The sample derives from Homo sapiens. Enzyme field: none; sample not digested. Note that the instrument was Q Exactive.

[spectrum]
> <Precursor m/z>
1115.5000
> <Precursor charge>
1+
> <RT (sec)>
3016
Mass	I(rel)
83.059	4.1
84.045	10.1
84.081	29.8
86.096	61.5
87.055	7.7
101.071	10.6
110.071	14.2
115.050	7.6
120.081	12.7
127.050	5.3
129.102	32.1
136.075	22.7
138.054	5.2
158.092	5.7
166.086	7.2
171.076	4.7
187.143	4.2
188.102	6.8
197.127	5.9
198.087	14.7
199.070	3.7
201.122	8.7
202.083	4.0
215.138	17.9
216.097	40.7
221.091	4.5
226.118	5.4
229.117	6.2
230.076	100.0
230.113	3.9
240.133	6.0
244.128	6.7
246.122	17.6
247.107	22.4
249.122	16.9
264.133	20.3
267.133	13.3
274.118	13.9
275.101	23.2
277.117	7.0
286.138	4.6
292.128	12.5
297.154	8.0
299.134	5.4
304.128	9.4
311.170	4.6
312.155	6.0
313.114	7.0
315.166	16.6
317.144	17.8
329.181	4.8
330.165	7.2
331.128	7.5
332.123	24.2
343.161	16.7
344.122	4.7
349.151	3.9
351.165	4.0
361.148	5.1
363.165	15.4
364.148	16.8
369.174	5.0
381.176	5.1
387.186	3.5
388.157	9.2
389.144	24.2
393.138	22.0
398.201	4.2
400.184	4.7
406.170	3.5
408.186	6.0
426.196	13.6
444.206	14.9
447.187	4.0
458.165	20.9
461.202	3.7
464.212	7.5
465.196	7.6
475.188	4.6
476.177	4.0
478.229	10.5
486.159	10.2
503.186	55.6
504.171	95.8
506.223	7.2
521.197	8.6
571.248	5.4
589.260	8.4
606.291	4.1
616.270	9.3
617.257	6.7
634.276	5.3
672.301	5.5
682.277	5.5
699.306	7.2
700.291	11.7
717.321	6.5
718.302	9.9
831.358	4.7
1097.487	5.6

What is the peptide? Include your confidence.
#1 QYGGDLTNTF: 0.99

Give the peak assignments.
immonium Q-NH3	84.045
immonium L/I	86.096
immonium N	87.055
a1	101.071
immonium F	120.081
immonium Y	136.075
y1	166.086
internal GGD	230.076
y2-H2O	249.122
a2	264.133
y2	267.133
internal GDL	286.138
b2	292.128
internal TNT-H2O	299.134
internal LTN-H2O	311.170
internal DLT-H2O	312.155
internal TNT	317.144
internal LTN	329.181
internal DLT	330.165
internal GGDL	343.161
b3	349.151
y3-H2O	363.165
y3	381.176
internal GDLT	387.186
internal YGGD	393.138
b4	406.170
internal DLTN	444.206
y4-H2O	464.212
b5-H2O	503.186
b5-NH3	504.171
b5	521.197
b6-H2O	616.270
b6-NH3	617.257
b6	634.276
b7-H2O	717.321
b7-NH3	718.302
b8-H2O	831.358
prec-H2O	1097.487

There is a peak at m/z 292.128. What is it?
The peak at m/z 292.128 comes from b2, that is, the first 2 residues (QY), charge 1+.

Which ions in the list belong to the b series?
b2, b3, b4, b5 and b6.

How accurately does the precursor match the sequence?
The calculated m/z equals 1115.5004; accordingly, the error equals -0.3 ppm.

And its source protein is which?
Integrin alpha-2 (ITGA2, P17301), residues 244 to 253.